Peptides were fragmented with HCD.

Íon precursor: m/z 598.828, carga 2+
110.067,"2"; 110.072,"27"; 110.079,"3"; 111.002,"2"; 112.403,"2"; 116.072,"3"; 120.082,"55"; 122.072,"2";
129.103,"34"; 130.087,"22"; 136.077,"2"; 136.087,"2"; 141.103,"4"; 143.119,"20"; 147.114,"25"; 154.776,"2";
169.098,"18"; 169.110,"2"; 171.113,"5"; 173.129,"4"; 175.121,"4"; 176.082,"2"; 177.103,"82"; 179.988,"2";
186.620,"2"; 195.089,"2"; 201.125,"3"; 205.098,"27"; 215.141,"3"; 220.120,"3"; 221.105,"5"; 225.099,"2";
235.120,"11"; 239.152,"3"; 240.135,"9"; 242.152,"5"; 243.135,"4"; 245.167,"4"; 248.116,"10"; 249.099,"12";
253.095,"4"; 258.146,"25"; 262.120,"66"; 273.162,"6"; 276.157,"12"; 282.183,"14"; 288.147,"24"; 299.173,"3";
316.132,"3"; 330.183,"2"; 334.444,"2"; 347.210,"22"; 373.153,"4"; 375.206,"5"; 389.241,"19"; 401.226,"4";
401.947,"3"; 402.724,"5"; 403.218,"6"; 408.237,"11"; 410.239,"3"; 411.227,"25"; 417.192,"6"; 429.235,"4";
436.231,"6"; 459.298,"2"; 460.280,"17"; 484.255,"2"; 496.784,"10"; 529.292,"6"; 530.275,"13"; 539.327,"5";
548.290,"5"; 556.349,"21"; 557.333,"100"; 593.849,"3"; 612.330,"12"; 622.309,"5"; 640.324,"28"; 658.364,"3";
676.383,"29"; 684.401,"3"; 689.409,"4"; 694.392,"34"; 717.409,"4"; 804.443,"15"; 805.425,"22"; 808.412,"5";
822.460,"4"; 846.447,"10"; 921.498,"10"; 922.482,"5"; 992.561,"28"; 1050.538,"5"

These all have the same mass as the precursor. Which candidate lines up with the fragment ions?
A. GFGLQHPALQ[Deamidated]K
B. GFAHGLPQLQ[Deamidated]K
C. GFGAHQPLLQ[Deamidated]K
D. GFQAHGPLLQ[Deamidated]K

A
Compare the matched b and y ions: 16 for A, 9 for B, 10 for C and 9 for D.

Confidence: 99%
Fragment ions: immonium H = 110.072; immonium F = 120.082; y1-18 = 129.103; y1-17 = 130.087; internal-PA-28 = 141.103; internal-GL-28 = 143.119; y1 = 147.114; internal-PA = 169.098; internal-GL = 171.113; a2 = 177.103; b2 = 205.098; internal-LQ[Deamidated]-28 = 215.141; internal-HP = 235.120; internal-LQ = 242.152; internal-LQ[Deamidated] = 243.135; y2-18 = 258.146; b3 = 262.120; y2 = 276.157; internal-PAL = 282.183; internal-GLQ = 299.173; a4 = 347.210; b4 = 375.206; y3 = 389.241; y7-17^2 = 403.218; internal-PALQ[Deamidated] = 411.227; internal-GLQH = 436.231; y4 = 460.280; y9^2 = 496.784; y5 = 557.333; a6 = 612.330; b6-18 = 622.309; b6 = 640.324; y6 = 694.392; y7-17 = 805.425; b8 = 808.412; y7 = 822.460; b9 = 921.498; y9 = 992.561; b10 = 1050.538